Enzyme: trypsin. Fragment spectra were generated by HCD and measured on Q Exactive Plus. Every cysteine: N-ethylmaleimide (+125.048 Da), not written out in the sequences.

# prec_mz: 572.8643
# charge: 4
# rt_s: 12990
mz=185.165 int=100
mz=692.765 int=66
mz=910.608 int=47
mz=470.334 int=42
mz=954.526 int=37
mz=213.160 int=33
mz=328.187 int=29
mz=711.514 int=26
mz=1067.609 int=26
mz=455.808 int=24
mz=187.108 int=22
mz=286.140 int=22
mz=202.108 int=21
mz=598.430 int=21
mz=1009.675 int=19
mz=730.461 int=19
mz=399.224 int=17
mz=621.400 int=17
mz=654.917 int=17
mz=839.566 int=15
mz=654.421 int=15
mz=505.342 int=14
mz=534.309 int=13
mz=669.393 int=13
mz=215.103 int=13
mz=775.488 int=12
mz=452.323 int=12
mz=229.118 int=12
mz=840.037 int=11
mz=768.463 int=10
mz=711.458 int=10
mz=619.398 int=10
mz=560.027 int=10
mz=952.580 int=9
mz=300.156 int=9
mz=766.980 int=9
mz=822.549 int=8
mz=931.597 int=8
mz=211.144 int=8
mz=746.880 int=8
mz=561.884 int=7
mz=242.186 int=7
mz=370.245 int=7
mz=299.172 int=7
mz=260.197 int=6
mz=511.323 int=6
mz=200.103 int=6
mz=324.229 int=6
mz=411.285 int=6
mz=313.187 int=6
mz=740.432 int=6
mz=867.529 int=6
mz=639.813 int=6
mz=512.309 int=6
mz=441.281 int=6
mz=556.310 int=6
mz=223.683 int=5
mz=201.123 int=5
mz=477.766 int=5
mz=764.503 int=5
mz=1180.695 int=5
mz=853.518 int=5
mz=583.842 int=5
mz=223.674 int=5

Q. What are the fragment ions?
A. a2 (185.17), DV-CO internal (187.11), AQ internal (200.10), LD-CO internal (201.12), PL internal (211.14), b2 (213.16), DV internal (215.10), LD internal (229.12), y2-H2O (242.19), y2 (260.20), DVA internal (286.14), VAQ internal (299.17), LAD internal (300.16), QLA internal (313.19), PLI internal (324.23), b3 (328.19), LKQ internal (370.25), LDVA internal (399.22), ALKQ internal (441.28), y4-H2O (452.32), y8²⁺ (455.81), y4 (470.33), y9²⁺ (505.34), y15³⁺ (560.03), y10²⁺ (561.88), b11²⁺ (583.84), y5 (598.43), y11²⁺ (619.40), y17³⁺ (621.40), y18³⁺ (654.42), y12²⁺ (654.92), y19³⁺ (692.77), y13²⁺ (711.46), y6 (711.51), y20³⁺ (730.46), y14-NH3²⁺ (766.98), y14²⁺ (775.49), y7-NH3 (822.55), y7 (839.57), b8 (867.53), y8 (910.61), y17²⁺ (931.60), y9 (1009.68)

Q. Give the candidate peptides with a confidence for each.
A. VLDVALKQLADIVAQLKPLIK
Confidence: 0.99

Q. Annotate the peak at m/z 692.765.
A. At m/z 692.765 the ion is y19³⁺, which denotes the last 19 residues (DVALKQLADIVAQLKPLIK), charge 3+.